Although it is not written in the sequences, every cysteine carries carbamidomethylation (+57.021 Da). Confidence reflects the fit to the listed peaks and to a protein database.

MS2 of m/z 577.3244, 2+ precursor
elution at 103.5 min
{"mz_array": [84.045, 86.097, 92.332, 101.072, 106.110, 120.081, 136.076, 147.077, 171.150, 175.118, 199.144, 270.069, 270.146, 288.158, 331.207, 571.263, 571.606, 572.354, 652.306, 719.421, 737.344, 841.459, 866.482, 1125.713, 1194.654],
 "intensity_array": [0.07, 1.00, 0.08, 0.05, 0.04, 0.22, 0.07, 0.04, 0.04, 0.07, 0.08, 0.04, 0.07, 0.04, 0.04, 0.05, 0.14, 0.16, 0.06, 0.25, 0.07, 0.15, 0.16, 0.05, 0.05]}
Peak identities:
175.118  y1
331.207  y3
572.354  y5
719.421  y6
866.482  y7
288.158  b3
270.146  b3-18
147.077  a2
84.045  immonium Q-17
86.097  immonium L/I
101.072  immonium Q
120.081  immonium F
Suggested sequence: SSLFFLQGVR
Posterior probability: 0.99
Also possible: nothing close
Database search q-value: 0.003
From protein: Lysosome-associated membrane glycoprotein 1 (Lamp1, P11438)
Residues: 285-294
Specificity: one end was not made by the enzyme
Order taken from the database: S1-L3, L6-Q7, G8-V9

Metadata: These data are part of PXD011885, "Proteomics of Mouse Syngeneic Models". The specimen is from Mus musculus. Recorded for this sample: strain: 4T1; tumor type: breast cancer; extract: membrane-enriched fraction. Peptides were produced with trypsin as the protease. MS/MS on Q Exactive, fragmentation by HCD.